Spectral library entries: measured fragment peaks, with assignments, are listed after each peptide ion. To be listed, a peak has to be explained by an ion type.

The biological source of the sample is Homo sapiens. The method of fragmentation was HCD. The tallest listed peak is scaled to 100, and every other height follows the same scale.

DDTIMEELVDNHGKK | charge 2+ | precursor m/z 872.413
```text
110.072 | 15 imm(H)
129.102 | 18 y1-H2O
130.086 | 11 y1-NH3
147.113 | 13 y1
185.165 | 34 int. LV-CO
187.144 | 5 int. TI-CO
197.128 | 10 int. TI-H2O
213.160 | 34 int. LV
215.138 | 6 int. TI
231.061 | 25 b2
261.089 | 11 int. ME
304.114 | 5 a3
314.097 | 60 b3-H2O
332.108 | 100 b3
332.228 | 14 y3
390.132 | 13 int. MEE
417.197 | 9 a4
427.181 | 42 b4-H2O
445.192 | 31 b4
469.285 | 20 y4
576.234 | 11 b5
583.329 | 39 y5
650.317 | 16 y11^2
681.329 | 14 y6-NH3
687.262 | 5 b6-H2O
698.357 | 48 y6
706.857 | 13 y12^2
797.425 | 42 y7
816.310 | 11 b7-H2O
834.316 | 14 b7
863.403 | 10 parent-H2O^2
863.891 | 14 parent-NH3^2
910.513 | 37 y8
1039.550 | 40 y9
1150.579 | 15 y10-H2O
1151.578 | 19 y10-H2O M+1
1168.591 | 59 y10
1281.617 | 10 y11-H2O
1282.611 | 12 y11-NH3
1299.632 | 77 y11
```
ID confidence: 0.99

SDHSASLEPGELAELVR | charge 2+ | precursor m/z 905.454
```text
110.071 | 9 imm(H)
175.118 | 5 y1
225.098 | 6 int. HS
274.186 | 1 y2
296.132 | 1 int. HSA
322.114 | 10 b3-H2O
340.125 | 20 b3
387.269 | 5 y3
399.160 | 3 a4
409.145 | 7 b4-H2O
427.156 | 17 b4
470.196 | 1 a5
480.182 | 16 b5-H2O
498.193 | 12 b5
516.311 | 1 y4
567.215 | 10 b6-H2O
585.225 | 15 b6
587.351 | 4 y5
670.309 | 2 a7
680.297 | 15 b7-H2O
698.310 | 11 b7
700.436 | 7 y6
795.416 | 5 y15-H2O^2
799.357 | 2 a8
804.419 | 9 y15^2
809.337 | 9 b8-H2O
827.349 | 35 b8
886.496 | 5 y8
896.444 | 16 parent-H2O^2
966.522 | 1 y9-NH3
983.549 | 100 y9
1094.581 | 3 y10-H2O
1112.594 | 31 y10
1225.674 | 18 y11
1312.707 | 29 y12
1383.743 | 19 y13
1452.754 | 2 y14-H2O
1470.777 | 19 y14
```
ID confidence: 0.99